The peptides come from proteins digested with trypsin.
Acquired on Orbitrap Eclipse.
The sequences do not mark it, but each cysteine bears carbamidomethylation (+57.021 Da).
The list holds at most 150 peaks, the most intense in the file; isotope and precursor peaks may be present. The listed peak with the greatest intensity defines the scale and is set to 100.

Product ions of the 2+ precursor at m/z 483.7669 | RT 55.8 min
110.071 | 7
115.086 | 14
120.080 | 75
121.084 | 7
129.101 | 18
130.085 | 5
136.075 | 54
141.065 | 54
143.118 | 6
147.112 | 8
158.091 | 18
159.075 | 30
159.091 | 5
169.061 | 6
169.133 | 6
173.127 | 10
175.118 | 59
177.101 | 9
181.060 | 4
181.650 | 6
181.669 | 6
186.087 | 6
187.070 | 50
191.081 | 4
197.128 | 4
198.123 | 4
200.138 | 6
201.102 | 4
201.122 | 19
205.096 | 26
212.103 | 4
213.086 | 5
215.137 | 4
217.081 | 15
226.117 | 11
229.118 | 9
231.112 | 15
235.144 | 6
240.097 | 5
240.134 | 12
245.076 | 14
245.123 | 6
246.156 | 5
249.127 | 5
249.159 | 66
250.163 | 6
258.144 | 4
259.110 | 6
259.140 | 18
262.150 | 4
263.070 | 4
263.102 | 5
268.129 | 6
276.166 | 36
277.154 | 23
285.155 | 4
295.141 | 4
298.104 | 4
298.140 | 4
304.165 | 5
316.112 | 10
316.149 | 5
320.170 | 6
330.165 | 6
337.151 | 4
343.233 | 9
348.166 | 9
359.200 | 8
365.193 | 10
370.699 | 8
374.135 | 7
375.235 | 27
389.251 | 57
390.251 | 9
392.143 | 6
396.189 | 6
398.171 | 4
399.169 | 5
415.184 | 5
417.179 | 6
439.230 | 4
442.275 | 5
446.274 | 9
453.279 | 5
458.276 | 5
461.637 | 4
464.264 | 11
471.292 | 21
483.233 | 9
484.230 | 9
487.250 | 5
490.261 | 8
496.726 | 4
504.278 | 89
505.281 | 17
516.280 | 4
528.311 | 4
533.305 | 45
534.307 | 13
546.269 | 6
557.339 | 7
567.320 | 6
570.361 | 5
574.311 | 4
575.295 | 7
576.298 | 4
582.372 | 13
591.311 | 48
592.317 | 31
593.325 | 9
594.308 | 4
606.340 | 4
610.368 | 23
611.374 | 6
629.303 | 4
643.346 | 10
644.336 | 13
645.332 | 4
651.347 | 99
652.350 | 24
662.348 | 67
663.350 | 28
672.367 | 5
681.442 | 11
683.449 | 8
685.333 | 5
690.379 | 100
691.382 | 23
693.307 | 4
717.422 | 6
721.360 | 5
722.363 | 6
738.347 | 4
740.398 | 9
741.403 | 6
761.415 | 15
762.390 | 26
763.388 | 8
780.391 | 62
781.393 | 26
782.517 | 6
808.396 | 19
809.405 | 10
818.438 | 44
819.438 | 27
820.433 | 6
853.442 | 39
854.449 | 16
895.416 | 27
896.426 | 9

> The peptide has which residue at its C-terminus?
R (arginine).

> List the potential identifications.
IYVTDISR
Confidence: 99%

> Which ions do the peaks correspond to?
136.075 -> immonium Y, 158.091 -> y(1)-NH3, 175.118 -> y(1), 245.123 -> y(2)-NH3, 249.159 -> a(2), 250.163 -> a(2) isotope, 259.140 -> b(2)-H2O, 262.150 -> y(2), 277.154 -> b(2), 298.140 -> internal VTD-H2O, 316.149 -> internal VTD, 330.165 -> internal TDI, 375.235 -> y(3), 490.261 -> y(4), 591.311 -> y(5), 592.317 -> y(5) isotope, 593.325 -> y(5) 2nd isotope, 672.367 -> y(6)-H2O, 690.379 -> y(6), 691.382 -> y(6) isotope, 853.442 -> y(7), 854.449 -> y(7) isotope
Probably co-isolated: FGVESSIAR/2 at m/z 483.26, with 205.096 -> b(2), 246.156 -> y(2), 304.165 -> b(3), 446.274 -> y(4), 533.305 -> y(5), 662.348 -> y(6), 761.415 -> y(7), 818.438 -> y(8)